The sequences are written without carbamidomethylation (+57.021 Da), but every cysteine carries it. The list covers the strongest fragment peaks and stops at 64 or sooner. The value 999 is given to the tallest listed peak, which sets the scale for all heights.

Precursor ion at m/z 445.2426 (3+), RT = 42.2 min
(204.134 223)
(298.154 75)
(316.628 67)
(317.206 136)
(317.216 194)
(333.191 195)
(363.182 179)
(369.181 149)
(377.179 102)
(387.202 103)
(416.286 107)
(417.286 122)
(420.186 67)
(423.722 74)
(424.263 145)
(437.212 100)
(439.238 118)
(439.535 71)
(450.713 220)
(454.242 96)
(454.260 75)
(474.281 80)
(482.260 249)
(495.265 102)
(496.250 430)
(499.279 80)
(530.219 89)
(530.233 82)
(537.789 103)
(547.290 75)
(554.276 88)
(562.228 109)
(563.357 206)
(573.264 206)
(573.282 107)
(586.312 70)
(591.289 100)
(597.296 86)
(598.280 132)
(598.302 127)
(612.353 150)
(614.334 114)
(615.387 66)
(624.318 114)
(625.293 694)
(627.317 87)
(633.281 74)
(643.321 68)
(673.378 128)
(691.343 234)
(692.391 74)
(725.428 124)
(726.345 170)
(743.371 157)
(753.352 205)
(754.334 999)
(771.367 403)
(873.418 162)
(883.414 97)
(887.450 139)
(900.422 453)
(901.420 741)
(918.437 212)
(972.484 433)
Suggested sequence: QIRDEEFVLGK
Assignment confidence: 0.99
Mods: none
Precursor mass error: +1.7 ppm
Intensity explained: 53%
Cleavages seen: 5 of 10
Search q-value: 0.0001
Measured neutral mass: 1332.706 Da
Explained peaks:
754.33: b6-NH3
901.42: b7-NH3
625.29: b5-NH3
900.42: b7-H2O
496.25: b4-NH3
771.37: b6
204.13: y2
450.71: b7-H2O²⁺
918.44: b7
563.36: y5
753.35: b6-H2O
317.22: y3
743.37: a6
439.24: prec-H2O³⁺
624.32: b5-H2O
416.29: y4
537.79: y9-H2O²⁺
377.18: b6-H2O²⁺
495.27: b4-H2O
530.22: int(RDEE)
692.39: y6

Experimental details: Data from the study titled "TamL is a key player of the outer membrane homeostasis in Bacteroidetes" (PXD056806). The sample under study is from Flavobacterium johnsoniae. Experimental condition: medium: CYE medium. The sample was digested using trypsin. Recorded on timsTOF Pro.